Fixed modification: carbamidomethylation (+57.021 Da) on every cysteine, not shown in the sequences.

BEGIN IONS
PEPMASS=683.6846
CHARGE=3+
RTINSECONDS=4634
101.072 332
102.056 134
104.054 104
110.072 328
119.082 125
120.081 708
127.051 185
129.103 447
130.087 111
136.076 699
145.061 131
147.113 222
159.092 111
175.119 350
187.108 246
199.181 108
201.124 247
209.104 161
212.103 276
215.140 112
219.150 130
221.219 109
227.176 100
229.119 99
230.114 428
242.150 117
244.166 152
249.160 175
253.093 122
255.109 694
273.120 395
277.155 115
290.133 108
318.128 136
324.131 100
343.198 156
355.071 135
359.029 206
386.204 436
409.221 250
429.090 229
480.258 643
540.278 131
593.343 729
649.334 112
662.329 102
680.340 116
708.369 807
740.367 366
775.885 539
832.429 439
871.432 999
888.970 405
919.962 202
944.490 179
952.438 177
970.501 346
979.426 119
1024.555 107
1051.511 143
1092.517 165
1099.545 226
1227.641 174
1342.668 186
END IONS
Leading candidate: [Carbamyl]-TQLIAHDKEVYDIAFSR [secure, 99%]
Modifications: carbamylation on the N-terminus
Formula: C91H141N25O29
Precursor mass error: -0.4 ppm
Explained intensity: 69%
Measured neutral mass: 2048.032 Da
Residues the ladder does not order: F15-S16
Ions assigned: immonium Q at 101.072; immonium E at 102.056; immonium H at 110.072; immonium F at 120.081; immonium Y at 136.076; b_1 at 145.061; y_1 at 175.119; LI-CO internal at 199.181; EV-CO internal at 201.124; AH internal at 209.104; LI internal at 227.176; EV internal at 229.119; QL internal at 242.150; HD internal at 253.093; b_2-H2O at 255.109; b_2 at 273.120; AHD internal at 324.131; b_3 at 386.204; y_3 at 409.221; y_4 at 480.258; b_9^2 at 540.278; y_5 at 593.343; y_6 at 708.369; y_12^2 at 740.367; y_13^2 at 775.885; y_14^2 at 832.429; y_7 at 871.432; y_15^2 at 888.970; y_16-NH3^2 at 944.490; y_8 at 970.501; y_9 at 1099.545; y_10 at 1227.641; y_11 at 1342.668

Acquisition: Source organism: Homo sapiens. Conditions of this sample: material: bladder tissue; method: LC-MS/MS, Q Exactive HF. Digestion protease: trypsin. MS/MS fragmentation: HCD.